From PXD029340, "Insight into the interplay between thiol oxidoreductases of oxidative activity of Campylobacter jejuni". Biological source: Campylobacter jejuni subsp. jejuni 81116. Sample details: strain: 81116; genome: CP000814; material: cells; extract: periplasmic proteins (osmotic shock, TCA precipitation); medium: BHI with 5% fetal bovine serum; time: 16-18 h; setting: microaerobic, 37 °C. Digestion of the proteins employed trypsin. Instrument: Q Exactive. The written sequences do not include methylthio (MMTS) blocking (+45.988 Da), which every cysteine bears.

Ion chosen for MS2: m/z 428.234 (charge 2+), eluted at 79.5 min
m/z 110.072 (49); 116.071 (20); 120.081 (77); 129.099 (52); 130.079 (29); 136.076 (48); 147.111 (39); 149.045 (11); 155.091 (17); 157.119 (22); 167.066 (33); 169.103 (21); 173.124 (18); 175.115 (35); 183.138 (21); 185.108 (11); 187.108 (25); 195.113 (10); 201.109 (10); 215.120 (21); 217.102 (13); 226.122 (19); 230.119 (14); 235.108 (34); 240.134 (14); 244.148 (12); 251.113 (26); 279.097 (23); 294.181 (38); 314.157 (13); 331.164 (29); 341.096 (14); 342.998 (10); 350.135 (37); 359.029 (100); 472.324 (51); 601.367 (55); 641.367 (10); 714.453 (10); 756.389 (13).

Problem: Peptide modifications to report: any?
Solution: No.

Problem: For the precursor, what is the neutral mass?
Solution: (m/z − 1.00728) × 2 = 854.453 Da.

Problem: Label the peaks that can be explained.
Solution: F immonium = 120.081, Y immonium = 136.076, y1 = 147.111, a2 = 187.108, y2 = 294.181, int. DYA = 350.135, y5 = 641.367, y6 = 756.389

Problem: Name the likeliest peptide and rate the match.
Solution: VDYAIFK
How sure: 0.95

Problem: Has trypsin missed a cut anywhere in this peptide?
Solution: Count: 0.